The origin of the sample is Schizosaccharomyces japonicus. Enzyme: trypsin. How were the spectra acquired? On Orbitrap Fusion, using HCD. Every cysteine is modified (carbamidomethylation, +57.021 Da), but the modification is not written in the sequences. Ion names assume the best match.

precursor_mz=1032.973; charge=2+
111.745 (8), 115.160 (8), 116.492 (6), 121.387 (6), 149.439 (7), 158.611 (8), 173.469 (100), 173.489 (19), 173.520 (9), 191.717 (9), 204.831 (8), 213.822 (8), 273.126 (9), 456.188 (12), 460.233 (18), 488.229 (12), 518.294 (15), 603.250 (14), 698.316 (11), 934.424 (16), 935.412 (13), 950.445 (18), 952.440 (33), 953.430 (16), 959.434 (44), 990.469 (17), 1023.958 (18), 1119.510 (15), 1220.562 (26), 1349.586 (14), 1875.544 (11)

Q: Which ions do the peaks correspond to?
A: {"y4": 518.294, "y8": 990.469, "y9 +E": 1119.510, "y10 +T": 1220.562, "y11 +E": 1349.586, "y16++": 959.434, "b4": 488.229, "b5 +D": 603.250, "y16-H2O++": 950.445, "b6-H2O": 698.316, "a4": 460.233, "parent-H2O++": 1023.958, "internal-PGWD": 456.188}

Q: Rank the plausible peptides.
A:
- FPGWDIETEELDDETLR (confidence 99%)

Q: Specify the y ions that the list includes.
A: y4, y8, y9, y10, y11 and y16.

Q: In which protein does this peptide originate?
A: Large ribosomal subunit protein uL18 C-terminal eukaryotes domain-containing protein (rpl5a, B6JYA7), residues 160 to 176; number of other genes with the same peptide: 1.

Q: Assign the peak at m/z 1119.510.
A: m/z 1119.510 is assigned as y9, that is, the last 9 residues (EELDDETLR), charge 1+.